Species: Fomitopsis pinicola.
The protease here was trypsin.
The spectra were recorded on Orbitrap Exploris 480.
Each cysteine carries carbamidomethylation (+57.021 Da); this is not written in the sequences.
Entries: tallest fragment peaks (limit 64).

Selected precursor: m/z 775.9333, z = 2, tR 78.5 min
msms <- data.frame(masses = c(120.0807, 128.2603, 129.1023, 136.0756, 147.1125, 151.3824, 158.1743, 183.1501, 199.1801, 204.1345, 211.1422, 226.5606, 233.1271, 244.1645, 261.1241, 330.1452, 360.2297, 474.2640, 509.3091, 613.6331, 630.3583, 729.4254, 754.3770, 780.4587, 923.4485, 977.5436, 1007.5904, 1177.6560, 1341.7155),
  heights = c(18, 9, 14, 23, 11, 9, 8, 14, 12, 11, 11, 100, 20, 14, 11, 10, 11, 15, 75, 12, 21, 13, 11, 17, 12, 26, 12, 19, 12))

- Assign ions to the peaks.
  147.1125 is y1 +K, 204.1345 is y2 +G, 360.2297 is y4 +GV, 474.2640 is y5 +N, 630.3583 is y7 +GV, 729.4254 is y8 +V, 977.5436 is y10 +TF, 1177.6560 is y12 +SI, 211.1422 is b2 +LP, 129.1023 is y1-H2O, 183.1501 is a2, 120.0807 is F immonium, 136.0756 is Y immonium

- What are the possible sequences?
  LPYSITFVGVNGVGK 0.99

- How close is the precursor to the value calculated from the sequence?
  Calculated m/z: 775.9325; error: +1.0 ppm.